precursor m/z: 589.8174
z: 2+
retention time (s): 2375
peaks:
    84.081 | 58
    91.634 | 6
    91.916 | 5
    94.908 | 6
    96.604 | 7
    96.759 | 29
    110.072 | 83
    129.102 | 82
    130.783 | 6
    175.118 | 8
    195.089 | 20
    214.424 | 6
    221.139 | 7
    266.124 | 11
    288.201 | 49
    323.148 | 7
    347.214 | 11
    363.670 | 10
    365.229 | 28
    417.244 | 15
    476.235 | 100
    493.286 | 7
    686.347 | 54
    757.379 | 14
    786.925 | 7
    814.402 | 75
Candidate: KVHGAPGDEIR
Certainty: 99%
PTMs: none
Elemental formula: C50H83N17O16
Error: -0.1 ppm
Protein match: Superoxide dismutase [Cu-Zn] (TRIADDRAFT_38351, B3S9R7)
Protein positions: 69-79
Precursor neutral mass: 1177.620 Da
Interpreted peaks: 84.081 immonium K-NH3 | 110.072 immonium H | 175.118 y1 | 195.089 int(HG) | 266.124 int(HGA) | 288.201 y2 | 347.214 b3-H2O | 365.229 b3 | 417.244 y3 | 476.235 y9++ | 493.286 b5 | 686.347 y6 | 757.379 y7 | 814.402 y8

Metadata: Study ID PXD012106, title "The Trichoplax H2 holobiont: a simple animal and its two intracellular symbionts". The sample material stems from Trichoplax sp. H2. Sample conditions: material: whole animals. Protease: trypsin. Spectra from Q Exactive, fragmentation method HCD.